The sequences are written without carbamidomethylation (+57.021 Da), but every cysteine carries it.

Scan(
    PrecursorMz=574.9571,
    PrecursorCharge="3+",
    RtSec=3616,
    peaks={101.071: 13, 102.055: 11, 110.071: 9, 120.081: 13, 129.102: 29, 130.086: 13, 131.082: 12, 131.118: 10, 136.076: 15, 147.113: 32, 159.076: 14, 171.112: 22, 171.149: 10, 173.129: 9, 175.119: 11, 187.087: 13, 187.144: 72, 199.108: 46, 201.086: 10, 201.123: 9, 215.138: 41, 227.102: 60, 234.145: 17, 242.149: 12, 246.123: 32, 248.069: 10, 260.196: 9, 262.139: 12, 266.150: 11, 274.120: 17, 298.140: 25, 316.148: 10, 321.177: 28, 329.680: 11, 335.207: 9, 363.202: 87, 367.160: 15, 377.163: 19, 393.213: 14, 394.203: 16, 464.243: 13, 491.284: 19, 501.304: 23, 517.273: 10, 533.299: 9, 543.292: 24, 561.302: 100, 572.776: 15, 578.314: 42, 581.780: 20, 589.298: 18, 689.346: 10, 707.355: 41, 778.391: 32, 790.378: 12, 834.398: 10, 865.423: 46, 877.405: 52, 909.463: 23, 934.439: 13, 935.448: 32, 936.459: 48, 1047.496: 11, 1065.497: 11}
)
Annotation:
  147.113 y1
  234.145 y2
  321.177 y3
  491.284 y5
  578.314 y6
  707.355 y7
  778.391 y8
  865.423 y9
  936.459 y10
  1065.497 y11
  581.780 y12++
  199.108 b2
  393.213 b4
  561.302 b6
  129.102 y1-H2O
  130.086 y1-NH3
  689.346 y7-H2O
  1047.496 y11-H2O
  572.776 y12-H2O++
  543.292 b6-H2O
  171.112 a2
  131.082 int. AS-CO
  159.076 int. AS
  173.129 int. LS-CO
  201.086 int. EA
  201.123 int. LS
  227.102 int. PE
  266.150 int. PPA
  298.140 int. APE
  363.202 int. PPPA
  589.298 int. PPPAPE
  102.055 immonium E
Call: PTPPPAPEASAESGLSSK
Confidence in the match: very strong, 99%
Mods: none; Monoisotopic mass: 1721.8472 Da; Mass error: +1.3 ppm; Bonds covered: 13 of 17; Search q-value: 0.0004; Measured neutral mass: 1721.849 Da; Stretches of unproven order: P1-T2, P5-A6, G14-L15

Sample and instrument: The protease used was trypsin. The technique used to fragment the peptides was HCD.